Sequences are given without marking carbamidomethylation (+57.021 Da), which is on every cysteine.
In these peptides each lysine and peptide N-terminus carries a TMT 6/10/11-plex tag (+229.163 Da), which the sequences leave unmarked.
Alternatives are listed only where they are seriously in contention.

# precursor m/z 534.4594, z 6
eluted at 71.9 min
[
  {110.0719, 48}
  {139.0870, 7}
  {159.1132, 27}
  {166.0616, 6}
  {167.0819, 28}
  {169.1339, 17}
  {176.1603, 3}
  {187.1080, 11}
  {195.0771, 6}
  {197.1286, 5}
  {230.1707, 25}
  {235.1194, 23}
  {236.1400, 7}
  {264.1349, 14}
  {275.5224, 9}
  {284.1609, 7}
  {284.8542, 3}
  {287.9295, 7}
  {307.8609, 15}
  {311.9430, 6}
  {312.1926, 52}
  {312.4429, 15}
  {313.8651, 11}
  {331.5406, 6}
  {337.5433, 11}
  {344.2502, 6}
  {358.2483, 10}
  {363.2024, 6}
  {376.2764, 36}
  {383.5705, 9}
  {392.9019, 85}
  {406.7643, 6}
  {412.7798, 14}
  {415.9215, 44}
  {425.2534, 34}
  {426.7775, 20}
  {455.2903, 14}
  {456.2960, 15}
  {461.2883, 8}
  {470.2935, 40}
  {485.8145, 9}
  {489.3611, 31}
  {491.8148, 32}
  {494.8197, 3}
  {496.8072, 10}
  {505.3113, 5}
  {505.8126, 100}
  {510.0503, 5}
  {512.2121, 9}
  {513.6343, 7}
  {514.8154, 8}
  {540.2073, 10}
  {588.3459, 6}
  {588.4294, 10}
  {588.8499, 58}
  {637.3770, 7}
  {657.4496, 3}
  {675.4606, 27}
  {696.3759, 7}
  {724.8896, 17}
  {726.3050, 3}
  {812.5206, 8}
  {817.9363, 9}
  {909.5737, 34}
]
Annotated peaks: H immonium = 110.0719 | int VS-CO = 159.1132 | int PV-CO = 169.1339 | int VS = 187.1080 | int PV = 197.1286 | intact tag = 230.1707 | int HP = 235.1194 | int PVS = 284.1609 | b3^3+ = 284.8542 | b4^3+ = 313.8651 | b5^3+ = 337.5433 | b2^2+ = 358.2483 | y1 = 376.2764 | y5^2+ = 406.7643 | b3^2+ = 426.7775 | y6^2+ = 455.2903 | b4-H2O^2+ = 461.2883 | b4^2+ = 470.2935 | y2 = 489.3611 | b5-H2O^2+ = 496.8072 | b5^2+ = 505.8126 | y7-H2O^2+ = 514.8154 | y8^2+ = 588.3459 | y3 = 588.4294 | b7-H3PO4^2+ = 588.8499 | b8-H3PO4^2+ = 637.3770 | y4-H2O = 657.4496 | y4 = 675.4606 | y10^2+ = 696.3759 | y11^2+ = 724.8896 | y5 = 812.5206 | y13^2+ = 817.9363 | y6 = 909.5737
Proposed peptide: QKHSAPS[+79.9663]PPVSVGSEEHPHSVLK
Assignment confidence: 0.90
Alternative assignments: QKHS[+79.9663]APSPPVSVGSEEHPHSVLK 0.05
The site of the modification is ambiguous.
Share of listed intensity explained: 58%
Observed mass: 3200.713 Da

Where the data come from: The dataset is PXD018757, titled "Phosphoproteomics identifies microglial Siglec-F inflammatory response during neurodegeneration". Organism(s): Mus musculus. Recorded for this sample: method: TMT labelled, phosphopeptide enrichment, LC-MS/MS. Peptides were generated by digestion with trypsin. Tandem mass spectra were obtained by HCD.